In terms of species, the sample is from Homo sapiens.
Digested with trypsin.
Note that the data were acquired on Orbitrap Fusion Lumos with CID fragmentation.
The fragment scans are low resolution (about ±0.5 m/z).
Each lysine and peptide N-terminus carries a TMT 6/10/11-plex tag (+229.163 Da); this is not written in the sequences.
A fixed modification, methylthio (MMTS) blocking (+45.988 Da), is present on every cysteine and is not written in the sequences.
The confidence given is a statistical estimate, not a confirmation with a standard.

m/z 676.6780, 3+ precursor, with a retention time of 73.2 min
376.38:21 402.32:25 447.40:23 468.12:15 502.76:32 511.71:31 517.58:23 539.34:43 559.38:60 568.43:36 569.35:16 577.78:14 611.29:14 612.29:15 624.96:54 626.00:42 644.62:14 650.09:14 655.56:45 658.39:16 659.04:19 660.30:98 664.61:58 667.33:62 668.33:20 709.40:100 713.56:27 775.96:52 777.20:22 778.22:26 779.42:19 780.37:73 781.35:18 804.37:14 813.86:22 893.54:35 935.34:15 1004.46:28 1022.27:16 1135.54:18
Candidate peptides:
#1 CSQDPESLLLQHNLR (prob. 0.99)
PTMs: only the fixed ones | Molecular formula: C82[13C]4H143N24[15N]O27S2 | Mass error: -0.5 ppm | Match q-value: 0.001 | Protein match: Signal transducer and activator of transcription 2 (STAT2, P52630) | Protein positions: 74-88 | Taxon: Homo sapiens | Observed mass: 2027.012 Da
Ions assigned: 402.32 -> y3+ | 539.34 -> y4+ | 667.33 -> y5+ | 780.37 -> y6+ | 893.54 -> y7+ | 447.40 -> y7++ | 612.29 -> y10++ | 660.30 -> y11++ | 709.40 -> b4+ | 935.34 -> b6+ | 1022.27 -> b7+ | 511.71 -> b7++ | 1135.54 -> b8+ | 568.43 -> b8++ | 624.96 -> b9++ | 813.86 -> b12++ | 1004.46 -> b7-H2O+ | 502.76 -> b7-H2O++ | 559.38 -> b8-H2O++ | 668.33 -> y5+ isotope | 781.35 -> y6+ isotope